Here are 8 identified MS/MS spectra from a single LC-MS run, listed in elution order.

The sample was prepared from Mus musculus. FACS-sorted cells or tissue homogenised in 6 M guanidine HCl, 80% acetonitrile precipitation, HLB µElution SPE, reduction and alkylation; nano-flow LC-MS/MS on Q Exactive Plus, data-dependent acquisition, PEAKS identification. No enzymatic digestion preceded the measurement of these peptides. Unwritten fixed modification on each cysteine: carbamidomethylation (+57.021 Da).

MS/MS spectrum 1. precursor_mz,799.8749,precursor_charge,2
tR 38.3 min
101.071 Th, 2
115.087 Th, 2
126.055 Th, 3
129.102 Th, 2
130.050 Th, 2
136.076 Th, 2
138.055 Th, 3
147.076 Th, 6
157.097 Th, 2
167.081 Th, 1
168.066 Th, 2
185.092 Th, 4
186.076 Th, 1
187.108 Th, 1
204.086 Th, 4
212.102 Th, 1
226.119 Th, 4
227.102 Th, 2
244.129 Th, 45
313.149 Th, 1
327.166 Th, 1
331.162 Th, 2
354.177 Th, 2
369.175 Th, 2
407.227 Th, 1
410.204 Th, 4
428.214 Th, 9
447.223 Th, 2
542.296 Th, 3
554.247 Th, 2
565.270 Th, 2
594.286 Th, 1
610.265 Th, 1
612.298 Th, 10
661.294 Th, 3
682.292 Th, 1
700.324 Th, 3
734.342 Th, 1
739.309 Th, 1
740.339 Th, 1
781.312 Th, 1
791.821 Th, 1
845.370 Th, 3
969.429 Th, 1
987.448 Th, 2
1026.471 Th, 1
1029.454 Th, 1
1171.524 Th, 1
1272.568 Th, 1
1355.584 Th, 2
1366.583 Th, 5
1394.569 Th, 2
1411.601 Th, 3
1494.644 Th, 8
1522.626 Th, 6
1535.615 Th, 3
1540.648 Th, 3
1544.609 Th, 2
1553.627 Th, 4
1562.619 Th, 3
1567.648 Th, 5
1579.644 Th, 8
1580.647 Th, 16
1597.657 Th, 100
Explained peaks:
147.076 → y(1) +Q
244.129 → y(2) +P
331.162 → y(3) +S
428.214 → y(4) +P
612.298 → y(6) +PS
327.166 → b(4)
987.448 → b(10)
130.050 → y(1)-NH3
226.119 → y(2)-H2O
227.102 → y(2)-NH3
313.149 → y(3)-H2O
410.204 → y(4)-H2O
594.286 → y(6)-H2O
1029.454 → y(10)-H2O
115.087 → a(2)
369.175 → int PSPS
661.294 → int PQGSYQ
101.071 → immonium Q
136.076 → immonium Y
Best hit: AAPSPQGSYQPSPSPQ
How sure: 90%
PTMs: none
Calculated monoisotopic mass: 1597.7372 Da
Matched intensity: 31%
Bonds covered: 6 of 15
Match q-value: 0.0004

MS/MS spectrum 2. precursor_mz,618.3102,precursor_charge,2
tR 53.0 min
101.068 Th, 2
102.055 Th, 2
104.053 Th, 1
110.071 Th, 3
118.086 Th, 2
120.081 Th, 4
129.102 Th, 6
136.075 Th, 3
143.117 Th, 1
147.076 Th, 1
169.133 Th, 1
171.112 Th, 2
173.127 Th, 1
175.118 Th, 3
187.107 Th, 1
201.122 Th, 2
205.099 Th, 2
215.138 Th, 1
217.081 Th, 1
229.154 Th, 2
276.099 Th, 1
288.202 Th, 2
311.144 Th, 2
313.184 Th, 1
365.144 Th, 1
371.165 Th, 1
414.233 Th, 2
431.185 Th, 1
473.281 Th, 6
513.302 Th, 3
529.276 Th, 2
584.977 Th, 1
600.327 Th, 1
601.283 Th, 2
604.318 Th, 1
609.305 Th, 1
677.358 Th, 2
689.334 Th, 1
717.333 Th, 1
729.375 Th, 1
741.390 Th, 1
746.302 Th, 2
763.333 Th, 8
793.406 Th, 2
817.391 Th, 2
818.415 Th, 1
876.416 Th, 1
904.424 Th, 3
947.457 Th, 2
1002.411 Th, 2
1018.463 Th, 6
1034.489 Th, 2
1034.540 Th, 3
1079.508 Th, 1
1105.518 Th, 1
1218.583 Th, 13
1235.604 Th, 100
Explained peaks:
175.118 → y(1) +R
473.281 → y(4) +IAN
1079.508 → y(9)
763.333 → b(6)
876.416 → b(7) +I
947.457 → b(8) +A
746.302 → b(6)-NH3
609.305 → prec-H2O++
1235.604 → prec
102.055 → immonium E
136.075 → immonium Y
Best hit: RAQYEDIANR
How sure: 90%
PTMs: none
Calculated monoisotopic mass: 1234.6054 Da
Matched intensity: 57%
Bonds covered: 5 of 9
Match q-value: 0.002

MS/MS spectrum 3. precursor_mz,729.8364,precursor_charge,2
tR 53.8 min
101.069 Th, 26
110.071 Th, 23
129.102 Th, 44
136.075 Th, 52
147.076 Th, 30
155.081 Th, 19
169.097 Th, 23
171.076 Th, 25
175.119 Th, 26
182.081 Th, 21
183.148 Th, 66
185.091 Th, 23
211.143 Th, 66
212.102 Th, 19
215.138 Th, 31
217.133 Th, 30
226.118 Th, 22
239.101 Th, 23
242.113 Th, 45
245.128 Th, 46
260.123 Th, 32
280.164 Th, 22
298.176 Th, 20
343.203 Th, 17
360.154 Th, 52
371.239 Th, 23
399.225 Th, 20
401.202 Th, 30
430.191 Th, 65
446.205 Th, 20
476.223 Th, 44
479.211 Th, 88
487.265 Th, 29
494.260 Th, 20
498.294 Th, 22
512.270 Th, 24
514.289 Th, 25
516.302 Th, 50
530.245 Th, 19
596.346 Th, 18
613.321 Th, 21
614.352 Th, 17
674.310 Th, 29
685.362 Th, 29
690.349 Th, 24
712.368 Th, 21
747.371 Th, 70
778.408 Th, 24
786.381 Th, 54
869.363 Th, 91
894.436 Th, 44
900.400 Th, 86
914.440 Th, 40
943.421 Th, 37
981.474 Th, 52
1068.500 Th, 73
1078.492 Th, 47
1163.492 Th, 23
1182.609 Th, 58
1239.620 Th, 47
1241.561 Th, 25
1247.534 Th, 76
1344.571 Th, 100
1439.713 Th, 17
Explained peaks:
175.119 → y(1) +R
690.349 → y(8)
747.371 → y(9) +G
894.436 → y(10) +F
981.474 → y(11) +S
1068.500 → y(12) +S
260.123 → b(3) +TSA
343.203 → y(3)-H2O
171.076 → b(2)-H2O
242.113 → b(3)-H2O
Best hit: TSAMSSFGGTGGGSVR
How sure: 90%
PTMs: none
Calculated monoisotopic mass: 1457.6569 Da
Matched intensity: 17%
Bonds covered: 7 of 15
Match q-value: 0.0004

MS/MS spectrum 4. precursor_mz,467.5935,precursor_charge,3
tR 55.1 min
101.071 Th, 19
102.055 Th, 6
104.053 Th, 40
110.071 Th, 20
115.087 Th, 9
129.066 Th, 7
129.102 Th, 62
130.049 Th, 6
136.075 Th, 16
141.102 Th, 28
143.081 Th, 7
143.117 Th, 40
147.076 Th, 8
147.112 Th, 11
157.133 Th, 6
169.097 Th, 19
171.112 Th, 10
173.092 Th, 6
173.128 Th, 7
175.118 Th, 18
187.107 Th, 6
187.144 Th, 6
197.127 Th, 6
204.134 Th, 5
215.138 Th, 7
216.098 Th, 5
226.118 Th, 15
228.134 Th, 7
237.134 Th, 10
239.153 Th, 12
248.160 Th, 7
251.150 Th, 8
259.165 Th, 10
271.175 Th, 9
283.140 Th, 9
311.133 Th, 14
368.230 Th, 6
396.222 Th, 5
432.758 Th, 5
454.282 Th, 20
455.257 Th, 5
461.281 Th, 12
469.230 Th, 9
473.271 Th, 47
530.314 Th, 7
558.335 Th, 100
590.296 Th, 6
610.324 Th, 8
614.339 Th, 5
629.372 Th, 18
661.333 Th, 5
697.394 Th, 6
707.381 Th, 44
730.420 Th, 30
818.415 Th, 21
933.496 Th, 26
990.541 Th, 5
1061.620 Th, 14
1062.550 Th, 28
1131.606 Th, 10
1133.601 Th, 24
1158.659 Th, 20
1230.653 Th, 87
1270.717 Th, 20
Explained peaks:
147.112 → y(1) +K
248.160 → y(2) +T
473.271 → y(4) +PQ
610.324 → y(5) +H
707.381 → y(6) +P
1133.601 → y(11)
1230.653 → y(12) +P
171.112 → b(2) +GL
396.222 → b(5) +PAG
129.102 → y(1)-H2O
455.257 → y(4)-H2O
228.134 → y(4)-H2O++
818.415 → y(7)-NH3
143.117 → a(2)
368.230 → a(5)
226.118 → int PAG
283.140 → int PAGG
101.071 → immonium Q
110.071 → immonium H
Best hit: GLPAGGIQPHPQTK
How sure: 99%
PTMs: none
Calculated monoisotopic mass: 1399.7572 Da
Matched intensity: 42%
Bonds covered: 8 of 13
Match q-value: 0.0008
Apparently also in the isolation window: MGTNKGASQAGMTAPGTKR [z=4] - y(1) 175.118, y(4) 461.281, y(5) 558.335, y(6) 629.372, y(7) 730.420

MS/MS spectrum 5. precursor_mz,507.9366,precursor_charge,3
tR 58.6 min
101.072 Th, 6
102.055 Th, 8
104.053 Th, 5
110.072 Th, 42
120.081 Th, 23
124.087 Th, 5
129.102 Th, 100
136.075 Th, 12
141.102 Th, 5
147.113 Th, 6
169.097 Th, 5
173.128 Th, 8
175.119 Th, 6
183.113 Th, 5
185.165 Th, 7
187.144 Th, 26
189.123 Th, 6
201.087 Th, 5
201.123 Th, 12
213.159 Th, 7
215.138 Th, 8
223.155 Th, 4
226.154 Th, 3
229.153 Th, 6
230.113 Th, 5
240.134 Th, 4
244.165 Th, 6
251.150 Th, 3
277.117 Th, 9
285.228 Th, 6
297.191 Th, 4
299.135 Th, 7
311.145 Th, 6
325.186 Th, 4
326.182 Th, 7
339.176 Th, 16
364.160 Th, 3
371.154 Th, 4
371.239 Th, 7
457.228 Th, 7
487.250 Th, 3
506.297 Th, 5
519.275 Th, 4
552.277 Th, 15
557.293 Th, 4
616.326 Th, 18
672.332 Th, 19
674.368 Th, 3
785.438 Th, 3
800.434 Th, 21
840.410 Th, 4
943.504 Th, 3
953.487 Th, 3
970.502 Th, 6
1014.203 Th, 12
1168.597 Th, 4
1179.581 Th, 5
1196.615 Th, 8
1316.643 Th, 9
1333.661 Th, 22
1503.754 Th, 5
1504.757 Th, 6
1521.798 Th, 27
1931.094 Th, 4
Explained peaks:
189.123 → y(2) +AV
326.182 → y(3) +H
552.277 → y(5) +PE
557.293 → b(5)
1196.615 → b(11)
1333.661 → b(12) +H
183.113 → b(2)-NH3
840.410 → b(8)-NH3
953.487 → b(9)-NH3
1179.581 → b(11)-NH3
1316.643 → b(12)-NH3
1521.798 → prec
364.160 → int PEH
102.055 → immonium E
110.072 → immonium H
Best hit: KAEVEGKDLPEHAV
How sure: 90%
PTMs: none
Calculated monoisotopic mass: 1520.7835 Da
Matched intensity: 27%
Bonds covered: 4 of 13
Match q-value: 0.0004

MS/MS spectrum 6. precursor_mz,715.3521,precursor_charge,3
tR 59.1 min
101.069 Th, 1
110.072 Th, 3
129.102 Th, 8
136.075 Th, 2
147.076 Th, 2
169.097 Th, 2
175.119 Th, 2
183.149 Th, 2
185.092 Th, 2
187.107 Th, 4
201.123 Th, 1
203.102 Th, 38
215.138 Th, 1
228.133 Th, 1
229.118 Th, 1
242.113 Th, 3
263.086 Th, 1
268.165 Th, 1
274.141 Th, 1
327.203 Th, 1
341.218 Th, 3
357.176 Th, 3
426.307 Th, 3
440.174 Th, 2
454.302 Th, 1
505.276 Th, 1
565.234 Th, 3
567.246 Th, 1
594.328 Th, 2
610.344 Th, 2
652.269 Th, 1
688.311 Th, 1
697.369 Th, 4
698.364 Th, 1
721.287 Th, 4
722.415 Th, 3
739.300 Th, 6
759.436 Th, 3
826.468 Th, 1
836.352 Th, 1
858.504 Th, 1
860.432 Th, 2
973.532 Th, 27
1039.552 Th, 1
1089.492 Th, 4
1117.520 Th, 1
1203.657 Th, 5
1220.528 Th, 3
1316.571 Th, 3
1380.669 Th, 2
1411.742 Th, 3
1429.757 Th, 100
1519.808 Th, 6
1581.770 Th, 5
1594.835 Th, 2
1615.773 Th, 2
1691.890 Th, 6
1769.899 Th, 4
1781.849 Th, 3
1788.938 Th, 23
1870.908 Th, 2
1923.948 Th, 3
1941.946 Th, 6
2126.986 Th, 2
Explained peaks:
203.102 → y(2) +PS
274.141 → y(3) +A
565.234 → b(6)
652.269 → b(7) +S
739.300 → b(8) +S
836.352 → b(9) +P
1089.492 → b(12) +PGV
1220.528 → b(13) +M
1615.773 → b(17)
1870.908 → b(20) +PSA
1941.946 → b(21) +A
185.092 → y(2)-H2O
1769.899 → y(19)-H2O
721.287 → b(8)-H2O
1781.849 → b(19)-H2O
1923.948 → b(21)-H2O
242.113 → a(3)
268.165 → int PLG
110.072 → immonium H
Best hit: GDPSHASSPPGVMKPLGPSAAPS
How sure: 90%
PTMs: none
Calculated monoisotopic mass: 2143.0368 Da
Matched intensity: 26%
Bonds covered: 9 of 22
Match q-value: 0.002

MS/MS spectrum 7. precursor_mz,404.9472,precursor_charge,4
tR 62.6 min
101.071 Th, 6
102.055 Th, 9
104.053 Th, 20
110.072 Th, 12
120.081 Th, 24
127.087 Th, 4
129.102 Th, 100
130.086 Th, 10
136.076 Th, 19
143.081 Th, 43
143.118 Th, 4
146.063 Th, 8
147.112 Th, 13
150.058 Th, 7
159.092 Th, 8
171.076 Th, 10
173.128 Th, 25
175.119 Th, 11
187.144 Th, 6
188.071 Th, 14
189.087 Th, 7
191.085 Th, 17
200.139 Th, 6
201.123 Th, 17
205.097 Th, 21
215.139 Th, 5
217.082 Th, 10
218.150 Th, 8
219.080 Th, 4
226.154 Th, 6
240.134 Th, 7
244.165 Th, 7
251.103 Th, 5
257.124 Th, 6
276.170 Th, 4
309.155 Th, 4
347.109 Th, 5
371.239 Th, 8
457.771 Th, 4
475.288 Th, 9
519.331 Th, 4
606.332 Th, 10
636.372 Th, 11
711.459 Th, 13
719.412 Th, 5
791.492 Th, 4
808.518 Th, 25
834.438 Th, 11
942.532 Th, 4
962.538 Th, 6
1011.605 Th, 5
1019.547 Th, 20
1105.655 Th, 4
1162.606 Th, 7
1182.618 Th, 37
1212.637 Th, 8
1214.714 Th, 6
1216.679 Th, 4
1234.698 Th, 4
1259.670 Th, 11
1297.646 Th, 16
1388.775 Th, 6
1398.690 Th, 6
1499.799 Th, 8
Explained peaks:
147.112 → y(1) +K
218.150 → y(2) +A
475.288 → y(4) +EK
606.332 → y(5) +M
719.412 → y(6) +L
834.438 → y(7) +D
962.538 → y(8) +K
1019.547 → y(9) +G
1182.618 → y(10) +Y
1297.646 → y(11) +D
1398.690 → y(12) +T
219.080 → b(2) +SM
129.102 → y(1)-H2O
130.086 → y(1)-NH3
200.139 → y(2)-H2O
201.123 → y(2)-NH3
191.085 → a(2)
102.055 → immonium E
104.053 → immonium M
136.076 → immonium Y
Best hit: SMTDYGKDLMEKAK
How sure: 99%
PTMs: none
Calculated monoisotopic mass: 1615.7586 Da
Matched intensity: 46%
Bonds covered: 11 of 13
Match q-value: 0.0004

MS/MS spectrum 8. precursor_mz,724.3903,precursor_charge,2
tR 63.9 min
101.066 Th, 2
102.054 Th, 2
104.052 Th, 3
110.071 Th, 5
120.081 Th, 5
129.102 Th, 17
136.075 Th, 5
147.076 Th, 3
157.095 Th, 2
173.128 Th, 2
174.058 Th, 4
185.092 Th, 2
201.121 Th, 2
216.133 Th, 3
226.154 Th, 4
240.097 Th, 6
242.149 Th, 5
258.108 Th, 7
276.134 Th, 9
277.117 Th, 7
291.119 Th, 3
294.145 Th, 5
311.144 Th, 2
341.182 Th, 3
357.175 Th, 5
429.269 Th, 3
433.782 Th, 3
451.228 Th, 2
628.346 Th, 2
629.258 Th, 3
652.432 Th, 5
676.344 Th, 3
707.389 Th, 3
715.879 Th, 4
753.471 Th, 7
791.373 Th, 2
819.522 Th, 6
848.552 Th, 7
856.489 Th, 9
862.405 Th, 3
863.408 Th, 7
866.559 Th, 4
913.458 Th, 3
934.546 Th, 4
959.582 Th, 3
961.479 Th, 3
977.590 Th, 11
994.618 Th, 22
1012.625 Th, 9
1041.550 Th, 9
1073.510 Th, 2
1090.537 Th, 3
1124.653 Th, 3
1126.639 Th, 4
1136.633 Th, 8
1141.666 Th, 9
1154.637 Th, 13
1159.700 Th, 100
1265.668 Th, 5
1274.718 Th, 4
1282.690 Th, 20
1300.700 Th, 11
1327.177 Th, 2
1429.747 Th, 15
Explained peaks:
294.145 → y(2) +QF
819.522 → y(6)
934.546 → y(7) +D
1159.700 → y(9) +PK
1274.718 → y(10) +D
174.058 → b(1) +(ac)-M
629.258 → b(5)
913.458 → b(7) +RK
1041.550 → b(8) +K
1154.637 → b(9) +I
1282.690 → b(10) +Q
276.134 → y(2)-H2O
277.117 → y(2)-NH3
1136.633 → b(9)-H2O
1265.668 → b(10)-NH3
1126.639 → a(9)
715.879 → prec-NH3++
226.154 → int PK
242.149 → int IQ
341.182 → int DPK
753.471 → int PKDRKK
104.052 → immonium M
120.081 → immonium F
Best hit: (ac)-MDPKDRKKIQF
How sure: 99%
PTMs: acetylation on the N-terminus
Calculated monoisotopic mass: 1446.7653 Da
Matched intensity: 52%
Bonds covered: 8 of 10
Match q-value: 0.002